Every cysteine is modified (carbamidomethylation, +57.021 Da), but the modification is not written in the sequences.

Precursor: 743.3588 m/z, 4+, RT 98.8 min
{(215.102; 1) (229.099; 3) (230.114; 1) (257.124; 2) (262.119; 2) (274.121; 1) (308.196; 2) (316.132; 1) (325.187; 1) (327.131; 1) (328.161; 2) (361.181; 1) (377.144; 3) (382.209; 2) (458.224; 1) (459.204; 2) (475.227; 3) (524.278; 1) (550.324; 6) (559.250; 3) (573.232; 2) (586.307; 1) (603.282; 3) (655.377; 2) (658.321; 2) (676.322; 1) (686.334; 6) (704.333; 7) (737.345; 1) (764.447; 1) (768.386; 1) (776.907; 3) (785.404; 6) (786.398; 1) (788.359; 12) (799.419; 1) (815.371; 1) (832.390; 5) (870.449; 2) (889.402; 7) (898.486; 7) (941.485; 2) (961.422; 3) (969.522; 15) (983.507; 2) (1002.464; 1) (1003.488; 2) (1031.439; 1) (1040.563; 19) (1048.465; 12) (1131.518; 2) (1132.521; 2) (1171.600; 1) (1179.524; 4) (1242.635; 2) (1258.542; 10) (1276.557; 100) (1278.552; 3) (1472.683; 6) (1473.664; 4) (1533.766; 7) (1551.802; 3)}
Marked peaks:
mz,ion
215.102,b2
229.099,int. PM
230.114,int. TQ
257.124,int. AGQ
274.121,int. AAM
316.132,int. PMS
325.187,int. QPV
328.161,int. AAGQ
361.181,y3
382.209,int. GQPV
458.224,int. DITQ
475.227,y4
573.232,int. PMSEQ
603.282,y5
686.334,b6
704.333,y6
768.386,b7-NH3
785.404,b7
815.371,y7-NH3
832.390,y7
898.486,b8
961.422,y8
969.522,b9
1031.439,y9-NH3
1040.563,b10
1048.465,y9
1171.600,b11
1242.635,b12
1258.542,y11-H2O
1276.557,y11
1472.683,y13
Candidate peptides: {"VDITQEVLAAMAAGQPVPMSEQTQNGER": 0.90}
Modifications: none
Theoretical neutral mass: 2969.4223 Da
Organism: Sordaria macrospora
Neutral mass: 2969.406 Da
Residues whose order the peaks leave open: V1-D2, I3-E6, A13-Q15, P16-V17, P18-M19, G26-R28
Probably co-isolated: FNDVSIPPLIELTPDNWEK, 3+, precursor 743.05. Ions: b2 262.119, b3 377.144, y6 788.359, y7 889.402, y13 1551.802

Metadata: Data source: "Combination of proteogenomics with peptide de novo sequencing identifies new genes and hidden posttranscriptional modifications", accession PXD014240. The sample was sourced from Sordaria macrospora. Conditions of this sample: strain: R19027 (wild type); genotype: wild type; genome: PRJNA391581; material: mycelium; time: 7 days; medium: BMM liquid medium; method: trypsin digestion, pH 8. Cleavage enzyme: trypsin.